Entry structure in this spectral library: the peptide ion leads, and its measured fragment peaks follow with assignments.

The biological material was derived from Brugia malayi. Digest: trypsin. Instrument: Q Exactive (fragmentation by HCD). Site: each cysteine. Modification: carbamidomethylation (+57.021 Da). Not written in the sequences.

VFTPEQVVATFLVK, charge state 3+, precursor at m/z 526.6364
101.071 14 imm(Q)
102.055 7 imm(E)
103.055 4
110.071 23
120.081 100 imm(F)
129.066 9
129.102 15 y1-H2O
130.065 6
130.086 12 y1-NH3
136.075 6
143.118 9 VA-CO internal
147.112 12 y1
155.081 5 AT-H2O internal
159.091 6
167.093 5
170.059 4
171.113 9 VA internal
171.149 6
173.092 5 AT internal
173.128 7
181.097 5 TP-H2O internal
183.112 10
185.164 5
187.143 5
199.107 21 TP internal
200.139 5 QV-CO internal
209.092 5 PE-H2O internal
219.149 29 a2
221.127 13 FT-CO internal
227.102 23 PE internal
228.133 6 QV internal
233.164 9 FL-CO internal
240.097 5
244.128 8
246.180 11 y2
247.143 15 b2
249.123 15 FT internal
254.149 10
261.160 6 FL internal
302.149 24 ATF-H2O internal
310.138 5 TPE-H2O internal
320.160 12 ATF internal
328.149 6 TPE internal
348.190 7 b3
355.160 26 PEQ internal
359.264 7 y3
362.207 7 TFL internal
401.217 10
405.247 5
426.233 5
433.242 10 ATFL internal
454.228 12 PEQV internal
506.332 5 y4
553.296 5 PEQVV internal
556.276 6 b5-H2O
574.286 6 b5
607.380 15 y5
678.417 42 y6
684.331 11 b6-H2O
702.342 15 b6
777.485 32 y7
783.401 8 b7-H2O
801.410 7 b7
876.549 9 y8
ID confidence: 99%

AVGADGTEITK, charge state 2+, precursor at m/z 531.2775
101.072 10
110.072 16
120.081 7
126.055 7
129.066 7
129.103 62 y1-H2O
130.087 39 y1-NH3
138.055 6
141.066 9
143.045 20
143.118 78 a2
144.066 6
147.113 53 y1
155.118 8
167.045 9
168.077 14
170.056 8
171.113 26 b2
175.119 6
183.113 14
185.056 61
186.088 14
191.110 9
195.040 24
200.140 8 a3
202.083 22
211.108 9
212.067 31
212.140 7
213.051 35
215.139 8
228.135 12 b3
230.077 100
230.150 24 y2-H2O
238.119 13
242.150 13
248.161 84 y2
254.150 9
263.103 6
280.129 27
281.161 6 b4-H2O
282.146 8
298.140 45
299.172 26 b4
315.167 6
326.135 11
343.161 15 VGAD internal
361.245 10 y3
383.192 7
418.266 75
427.224 8
436.229 8
444.744 8
463.564 7
463.897 7
528.315 12
529.298 44
546.247 10
546.325 48
647.293 6
659.409 50
763.384 10 y7
784.420 8
891.443 33 y9
ID confidence: 99%